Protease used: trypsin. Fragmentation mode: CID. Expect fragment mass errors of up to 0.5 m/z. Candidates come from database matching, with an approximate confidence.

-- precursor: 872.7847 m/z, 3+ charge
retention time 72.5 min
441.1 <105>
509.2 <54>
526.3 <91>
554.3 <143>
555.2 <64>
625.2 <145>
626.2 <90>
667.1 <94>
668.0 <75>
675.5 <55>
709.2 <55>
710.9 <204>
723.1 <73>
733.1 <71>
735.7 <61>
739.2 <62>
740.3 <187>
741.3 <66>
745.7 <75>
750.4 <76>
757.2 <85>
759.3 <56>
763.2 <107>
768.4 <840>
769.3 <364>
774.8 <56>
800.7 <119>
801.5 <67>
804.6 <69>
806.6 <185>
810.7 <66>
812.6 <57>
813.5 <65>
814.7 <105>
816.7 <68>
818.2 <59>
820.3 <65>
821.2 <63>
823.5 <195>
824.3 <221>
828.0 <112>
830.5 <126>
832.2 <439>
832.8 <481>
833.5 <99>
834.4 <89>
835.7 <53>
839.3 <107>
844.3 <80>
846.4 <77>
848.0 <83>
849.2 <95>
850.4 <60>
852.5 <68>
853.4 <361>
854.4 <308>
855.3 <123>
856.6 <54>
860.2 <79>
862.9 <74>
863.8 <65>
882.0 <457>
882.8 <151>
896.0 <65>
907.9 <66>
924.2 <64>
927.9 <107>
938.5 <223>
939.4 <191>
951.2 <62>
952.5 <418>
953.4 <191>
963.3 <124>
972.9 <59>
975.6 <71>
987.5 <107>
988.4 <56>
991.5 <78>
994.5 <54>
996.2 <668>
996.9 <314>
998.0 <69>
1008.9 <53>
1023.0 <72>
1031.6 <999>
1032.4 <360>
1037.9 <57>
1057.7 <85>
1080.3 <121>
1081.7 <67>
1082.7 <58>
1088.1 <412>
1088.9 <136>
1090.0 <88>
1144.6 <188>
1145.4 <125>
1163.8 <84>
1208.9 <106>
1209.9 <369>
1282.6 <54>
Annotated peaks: 441.1: b4 | 526.3: a5 | 554.3: b5 | 555.2: b5 isotope | 625.2: b6 | 667.1: y11^2 | 710.9: y12^2 | 740.3: b7 | 741.3: b7 isotope | 768.4: y13^2 | 806.6: b15^2 or y21^3 | 823.5: y14-H2O^2 | 832.8: y14^2 | 853.4: b8 | 882.0: y15^2 | 938.5: y16^2 | 952.5: b9 | 953.4: b9 isotope | 996.2: y17^2 | 1031.6: y18^2 | 1088.1: y19^2 | 1144.6: y20^2 | 1208.9: y21^2 | 1282.6: b12
Shortlist:
* VVELLADIVQN[Deamidated]SSLEDSQIEKER as its M+1 isotope [fairly confident]
Mods: deamidation on N11
Chemical formula: C111H187N29O43
Share of listed intensity explained: 46%
Residues the ladder does not order: S13-R23